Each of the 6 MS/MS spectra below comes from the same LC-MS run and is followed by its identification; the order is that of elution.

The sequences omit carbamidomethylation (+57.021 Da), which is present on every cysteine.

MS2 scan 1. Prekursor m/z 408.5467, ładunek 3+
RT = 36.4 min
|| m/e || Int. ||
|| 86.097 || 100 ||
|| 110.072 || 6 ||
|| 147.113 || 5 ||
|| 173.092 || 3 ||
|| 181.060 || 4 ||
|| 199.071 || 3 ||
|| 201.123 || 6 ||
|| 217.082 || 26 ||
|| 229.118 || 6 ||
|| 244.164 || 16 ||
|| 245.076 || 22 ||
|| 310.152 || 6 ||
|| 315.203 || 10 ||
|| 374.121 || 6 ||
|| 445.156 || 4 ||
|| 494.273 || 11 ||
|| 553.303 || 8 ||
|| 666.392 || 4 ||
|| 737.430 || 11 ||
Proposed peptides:
1) IDEEALTHAPK - very high, 99%
Mods: none; Theoretical neutral mass: 1222.6194 Da; Measured neutral mass: 1222.618 Da
Assignments: 86.097 (imm L/I) | 110.072 (imm H) | 147.113 (y1) | 201.123 (a2) | 217.082 (int DE-CO) | 229.118 (b2) | 244.164 (y2) | 245.076 (int DE) | 310.152 (int THA) | 315.203 (y3) | 374.121 (int DEE) | 445.156 (int DEEA) | 553.303 (y5) | 666.392 (y6) | 737.430 (y7)

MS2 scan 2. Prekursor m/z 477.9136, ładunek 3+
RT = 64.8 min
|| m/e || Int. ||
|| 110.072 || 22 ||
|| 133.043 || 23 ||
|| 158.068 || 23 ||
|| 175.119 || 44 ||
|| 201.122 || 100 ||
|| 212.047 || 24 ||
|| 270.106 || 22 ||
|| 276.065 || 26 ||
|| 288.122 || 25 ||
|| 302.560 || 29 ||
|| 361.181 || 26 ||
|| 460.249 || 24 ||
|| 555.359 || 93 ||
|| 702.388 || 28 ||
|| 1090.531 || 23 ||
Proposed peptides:
1) LDICDINKVADR - high, 90%
Mods: only the fixed ones; Theoretical neutral mass: 1430.7188 Da; Measured neutral mass: 1430.719 Da
Assignments: 133.043 (imm C(cam)) | 175.119 (y1) | 201.122 (a2) | 276.065 (int CD) | 361.181 (y3) | 460.249 (y4) | 702.388 (y6) | 1090.531 (y9)

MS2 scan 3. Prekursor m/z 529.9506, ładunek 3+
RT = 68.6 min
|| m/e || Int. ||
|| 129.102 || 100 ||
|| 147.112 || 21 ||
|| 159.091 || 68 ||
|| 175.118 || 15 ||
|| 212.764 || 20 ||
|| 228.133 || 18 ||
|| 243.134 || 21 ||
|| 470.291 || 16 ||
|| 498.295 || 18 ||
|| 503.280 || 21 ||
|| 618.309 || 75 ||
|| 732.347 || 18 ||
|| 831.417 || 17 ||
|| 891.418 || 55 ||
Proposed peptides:
1) VKLEVQSWDNLEK - high, 90%
Mods: none; Theoretical neutral mass: 1586.8304 Da; Measured neutral mass: 1586.830 Da
Assignments: 129.102 (y1-H2O) | 147.112 (y1) | 159.091 (imm W) | 228.133 (int VQ) | 243.134 (int LE) | 470.291 (b4) | 503.280 (y4) | 618.309 (y5) | 891.418 (y7)

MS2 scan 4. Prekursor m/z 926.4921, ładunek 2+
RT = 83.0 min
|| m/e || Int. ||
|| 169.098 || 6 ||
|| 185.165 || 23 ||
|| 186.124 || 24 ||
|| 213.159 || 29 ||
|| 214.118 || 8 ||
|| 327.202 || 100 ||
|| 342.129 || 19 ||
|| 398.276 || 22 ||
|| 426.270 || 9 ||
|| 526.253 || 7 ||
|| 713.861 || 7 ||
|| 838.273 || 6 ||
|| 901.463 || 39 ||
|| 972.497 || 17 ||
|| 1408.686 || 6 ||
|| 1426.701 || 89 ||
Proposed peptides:
1) IVNVPEDLAPDELTAQK - high, 90%
Mods: none; Theoretical neutral mass: 1850.9626 Da; Measured neutral mass: 1850.970 Da
Assignments: 169.098 (int AP) | 185.165 (a2) | 186.124 (int VN-CO) | 213.159 (b2) | 214.118 (int VN) | 327.202 (b3) | 342.129 (int PED) | 398.276 (a4) | 426.270 (b4) | 526.253 (int PEDLA) | 713.861 (y13++) | 901.463 (y8) | 972.497 (y9) | 1408.686 (y13-H2O) | 1426.701 (y13)

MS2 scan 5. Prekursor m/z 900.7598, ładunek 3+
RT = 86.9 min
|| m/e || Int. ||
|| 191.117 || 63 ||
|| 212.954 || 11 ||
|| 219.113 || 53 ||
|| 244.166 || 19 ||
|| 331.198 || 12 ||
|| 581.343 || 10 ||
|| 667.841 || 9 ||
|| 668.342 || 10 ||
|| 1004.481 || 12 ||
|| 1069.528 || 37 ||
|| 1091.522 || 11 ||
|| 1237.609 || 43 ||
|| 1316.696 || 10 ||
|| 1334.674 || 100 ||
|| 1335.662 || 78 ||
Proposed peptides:
1) AFETGAGGSAASMDLPPAPEFDHISPK - high, 90%
Mods: none; Theoretical neutral mass: 2699.2537 Da; Measured neutral mass: 2699.258 Da
Assignments: 191.117 (a2) | 219.113 (b2) | 244.166 (y2) | 331.198 (y3) | 581.343 (y5) | 667.841 (y12++) | 668.342 (y12++ 13C) | 1069.528 (y9) | 1334.674 (y12)

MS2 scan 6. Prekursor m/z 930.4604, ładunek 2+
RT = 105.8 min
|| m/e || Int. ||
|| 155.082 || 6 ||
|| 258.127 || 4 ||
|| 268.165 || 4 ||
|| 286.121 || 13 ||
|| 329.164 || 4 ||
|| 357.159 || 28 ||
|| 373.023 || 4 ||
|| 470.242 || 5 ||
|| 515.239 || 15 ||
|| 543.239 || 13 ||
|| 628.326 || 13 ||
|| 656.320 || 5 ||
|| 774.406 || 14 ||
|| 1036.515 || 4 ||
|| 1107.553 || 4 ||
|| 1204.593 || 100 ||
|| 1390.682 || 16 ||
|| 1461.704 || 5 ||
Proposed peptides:
1) IPGMAWPAFDQTQLER - high, 90%
Mods: none; Theoretical neutral mass: 1858.9036 Da; Measured neutral mass: 1858.906 Da
Assignments: 155.082 (int PG) | 268.165 (b3) | 286.121 (int PGM) | 357.159 (int PGMA) | 470.242 (b5) | 543.239 (int PGMAW) | 628.326 (a6) | 656.320 (b6) | 774.406 (y6) | 1036.515 (y8) | 1107.553 (y9) | 1204.593 (y10) | 1390.682 (y11) | 1461.704 (y12)

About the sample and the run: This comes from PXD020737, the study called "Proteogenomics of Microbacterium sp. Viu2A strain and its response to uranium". Source species: Microbacterium sp. Sample conditions: strain: Viu2A. Digestion protease: trypsin. What were the spectra measured on? Q Exactive HF.